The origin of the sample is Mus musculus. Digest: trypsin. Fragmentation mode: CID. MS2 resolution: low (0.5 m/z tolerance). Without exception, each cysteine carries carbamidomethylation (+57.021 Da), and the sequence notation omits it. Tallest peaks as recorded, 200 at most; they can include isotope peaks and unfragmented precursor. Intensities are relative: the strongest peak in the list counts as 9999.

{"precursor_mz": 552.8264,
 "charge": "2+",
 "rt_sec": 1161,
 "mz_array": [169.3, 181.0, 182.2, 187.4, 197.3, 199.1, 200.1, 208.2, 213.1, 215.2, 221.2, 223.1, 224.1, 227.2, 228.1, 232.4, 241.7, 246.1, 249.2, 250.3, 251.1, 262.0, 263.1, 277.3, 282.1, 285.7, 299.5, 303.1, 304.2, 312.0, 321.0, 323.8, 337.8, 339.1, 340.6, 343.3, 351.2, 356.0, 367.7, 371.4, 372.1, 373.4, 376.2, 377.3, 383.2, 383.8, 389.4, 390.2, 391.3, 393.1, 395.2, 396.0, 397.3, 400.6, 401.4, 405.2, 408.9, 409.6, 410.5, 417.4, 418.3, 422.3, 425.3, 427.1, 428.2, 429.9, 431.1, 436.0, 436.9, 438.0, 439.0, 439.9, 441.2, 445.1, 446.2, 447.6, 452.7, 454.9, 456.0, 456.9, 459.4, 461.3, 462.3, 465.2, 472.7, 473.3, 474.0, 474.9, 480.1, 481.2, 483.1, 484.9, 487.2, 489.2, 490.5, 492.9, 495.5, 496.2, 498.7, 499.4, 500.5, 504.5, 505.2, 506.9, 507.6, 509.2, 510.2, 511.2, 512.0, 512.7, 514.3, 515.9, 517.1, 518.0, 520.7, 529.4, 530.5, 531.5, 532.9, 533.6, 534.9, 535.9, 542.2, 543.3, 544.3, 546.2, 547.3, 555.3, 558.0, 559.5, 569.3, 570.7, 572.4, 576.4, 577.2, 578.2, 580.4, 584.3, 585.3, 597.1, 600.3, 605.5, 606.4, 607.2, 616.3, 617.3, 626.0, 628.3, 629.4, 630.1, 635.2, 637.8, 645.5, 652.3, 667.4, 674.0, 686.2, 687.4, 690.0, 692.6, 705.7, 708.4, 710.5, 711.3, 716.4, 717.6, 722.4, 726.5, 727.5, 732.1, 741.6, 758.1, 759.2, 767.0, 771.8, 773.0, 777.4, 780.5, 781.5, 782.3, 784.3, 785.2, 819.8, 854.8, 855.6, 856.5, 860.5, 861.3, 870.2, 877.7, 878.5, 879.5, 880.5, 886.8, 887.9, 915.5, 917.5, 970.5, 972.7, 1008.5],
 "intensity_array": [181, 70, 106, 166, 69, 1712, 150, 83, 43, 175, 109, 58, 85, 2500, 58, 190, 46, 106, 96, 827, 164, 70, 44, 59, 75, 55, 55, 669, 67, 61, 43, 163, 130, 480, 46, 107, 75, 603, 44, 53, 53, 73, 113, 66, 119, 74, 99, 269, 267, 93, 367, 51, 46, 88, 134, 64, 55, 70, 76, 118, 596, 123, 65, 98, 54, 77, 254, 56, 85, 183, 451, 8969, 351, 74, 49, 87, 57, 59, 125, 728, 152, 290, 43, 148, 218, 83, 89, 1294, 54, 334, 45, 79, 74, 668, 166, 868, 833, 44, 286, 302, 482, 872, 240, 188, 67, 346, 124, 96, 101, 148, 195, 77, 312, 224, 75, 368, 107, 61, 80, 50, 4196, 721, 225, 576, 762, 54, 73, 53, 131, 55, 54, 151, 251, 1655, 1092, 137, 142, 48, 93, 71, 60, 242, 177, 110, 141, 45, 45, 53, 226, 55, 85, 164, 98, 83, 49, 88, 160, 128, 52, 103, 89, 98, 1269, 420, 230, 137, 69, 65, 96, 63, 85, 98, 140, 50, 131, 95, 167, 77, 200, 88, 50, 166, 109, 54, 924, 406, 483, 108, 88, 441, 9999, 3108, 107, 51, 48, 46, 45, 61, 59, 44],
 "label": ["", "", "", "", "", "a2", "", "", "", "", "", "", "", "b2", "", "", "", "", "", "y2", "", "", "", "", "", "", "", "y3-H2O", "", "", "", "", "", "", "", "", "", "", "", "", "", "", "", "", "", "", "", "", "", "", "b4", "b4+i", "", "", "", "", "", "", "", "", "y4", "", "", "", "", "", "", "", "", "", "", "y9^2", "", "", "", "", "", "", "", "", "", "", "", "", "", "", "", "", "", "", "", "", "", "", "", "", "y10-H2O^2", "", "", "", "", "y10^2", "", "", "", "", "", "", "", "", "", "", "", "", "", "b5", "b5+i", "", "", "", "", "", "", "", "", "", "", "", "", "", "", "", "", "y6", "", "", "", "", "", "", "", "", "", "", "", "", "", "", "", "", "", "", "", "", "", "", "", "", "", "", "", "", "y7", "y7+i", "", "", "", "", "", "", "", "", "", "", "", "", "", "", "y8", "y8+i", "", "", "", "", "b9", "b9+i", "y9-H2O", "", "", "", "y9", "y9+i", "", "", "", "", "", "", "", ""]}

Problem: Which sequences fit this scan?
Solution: PEPAK(+6)SAPAPK(+6) (0.99)